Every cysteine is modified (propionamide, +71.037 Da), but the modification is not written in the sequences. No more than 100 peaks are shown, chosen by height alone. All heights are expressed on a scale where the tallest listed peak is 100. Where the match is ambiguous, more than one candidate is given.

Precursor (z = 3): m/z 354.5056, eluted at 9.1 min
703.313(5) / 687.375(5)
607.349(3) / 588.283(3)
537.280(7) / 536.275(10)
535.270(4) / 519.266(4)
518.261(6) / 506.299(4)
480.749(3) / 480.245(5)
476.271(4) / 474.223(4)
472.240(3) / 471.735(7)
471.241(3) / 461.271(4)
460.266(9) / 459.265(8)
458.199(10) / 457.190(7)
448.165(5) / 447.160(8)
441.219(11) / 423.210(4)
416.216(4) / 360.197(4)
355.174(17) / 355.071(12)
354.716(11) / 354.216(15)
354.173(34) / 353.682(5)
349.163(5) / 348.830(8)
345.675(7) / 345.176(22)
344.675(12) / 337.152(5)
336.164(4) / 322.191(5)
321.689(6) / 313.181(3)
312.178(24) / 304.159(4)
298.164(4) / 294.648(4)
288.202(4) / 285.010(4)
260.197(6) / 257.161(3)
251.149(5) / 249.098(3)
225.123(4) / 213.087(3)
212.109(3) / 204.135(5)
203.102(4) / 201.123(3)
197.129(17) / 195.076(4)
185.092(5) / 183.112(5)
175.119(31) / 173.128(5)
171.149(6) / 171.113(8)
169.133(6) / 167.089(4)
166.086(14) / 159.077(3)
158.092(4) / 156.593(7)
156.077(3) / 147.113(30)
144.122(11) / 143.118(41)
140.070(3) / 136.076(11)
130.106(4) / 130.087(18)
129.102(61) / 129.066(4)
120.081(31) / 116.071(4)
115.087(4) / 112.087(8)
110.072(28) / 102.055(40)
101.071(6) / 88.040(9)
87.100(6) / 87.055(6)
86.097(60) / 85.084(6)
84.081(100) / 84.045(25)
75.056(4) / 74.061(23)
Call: KETDFEHR 99%
Chemical formula: C45H68N14O16 | Intensity explained: 37% | Backbone bonds with an ion: 5 of 7 | Source protein: ATP-dependent 6-phosphofructokinase (PFKP, E1BCW3) | Measured neutral mass: 1060.495 Da | Order taken from the database: K1-T3
Peak assignments:
  175.119 y1
  312.178 y2
  156.593 y2^2+
  441.219 y3
  588.283 y4
  294.648 y4^2+
  703.313 y5
  474.223 b4
  158.092 y1-NH3
  423.210 y3-H2O
  212.109 y3-H2O^2+
  458.199 y7-H2O^2+
  457.190 b4-NH3
  348.830 precursor-NH3^3+
  74.061 imm T
  84.045 imm E-H2O
  84.081 imm K-NH3
  88.040 imm D
  102.055 imm E
  110.072 imm H
  112.087 imm R-NH3
  120.081 imm F
  85.084 imm K-NH3 13C
  313.181 y2 13C
  349.163 precursor-NH3^3+ 13C

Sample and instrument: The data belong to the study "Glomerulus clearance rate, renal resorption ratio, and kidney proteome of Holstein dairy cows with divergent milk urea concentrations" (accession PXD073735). Organism: Bos taurus. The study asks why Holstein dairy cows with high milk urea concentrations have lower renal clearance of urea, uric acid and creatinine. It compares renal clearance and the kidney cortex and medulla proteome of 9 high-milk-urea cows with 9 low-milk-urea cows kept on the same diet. Conditions of this sample: strain: German Holstein; material: kidney cortex and medulla; medium: total mixed ration, 15% crude protein. The digesting enzyme was trypsin. Spectra from Q Exactive HF.